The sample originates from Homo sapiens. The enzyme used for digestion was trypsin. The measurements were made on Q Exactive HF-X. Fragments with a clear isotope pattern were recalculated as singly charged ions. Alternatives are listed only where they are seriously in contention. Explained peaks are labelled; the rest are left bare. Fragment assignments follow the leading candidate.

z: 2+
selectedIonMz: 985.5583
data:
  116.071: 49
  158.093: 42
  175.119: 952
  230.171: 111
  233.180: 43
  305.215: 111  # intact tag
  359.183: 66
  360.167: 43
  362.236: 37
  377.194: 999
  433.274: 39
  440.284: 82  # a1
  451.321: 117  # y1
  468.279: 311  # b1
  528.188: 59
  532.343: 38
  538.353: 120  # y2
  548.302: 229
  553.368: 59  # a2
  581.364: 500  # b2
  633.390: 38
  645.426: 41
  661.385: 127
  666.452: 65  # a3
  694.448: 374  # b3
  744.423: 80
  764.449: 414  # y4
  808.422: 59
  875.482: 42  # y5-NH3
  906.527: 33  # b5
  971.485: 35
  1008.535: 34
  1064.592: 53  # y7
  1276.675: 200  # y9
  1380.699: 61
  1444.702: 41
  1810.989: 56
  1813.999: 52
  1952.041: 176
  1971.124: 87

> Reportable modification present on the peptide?
Yes, record a TMTpro tag on the N-terminus, deamidation on N5 and a TMTpro tag on K12.

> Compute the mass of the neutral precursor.
A neutral mass of 1969.102 Da follows from (m/z − 1.00728) × 2.

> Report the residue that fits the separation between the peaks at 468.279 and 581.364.
Delta = 113.085; match: leucine or isoleucine (L/I) (residue mass 113.084).

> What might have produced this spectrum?
  [+304.2071]-YLIPN[+0.9840]ATQPESK[+304.2071]: 95%

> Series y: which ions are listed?
y1, y2, y4, y7 and y9.

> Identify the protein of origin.
14-3-3 protein beta/alpha (YWHAB, P31946), residues 106 to 117.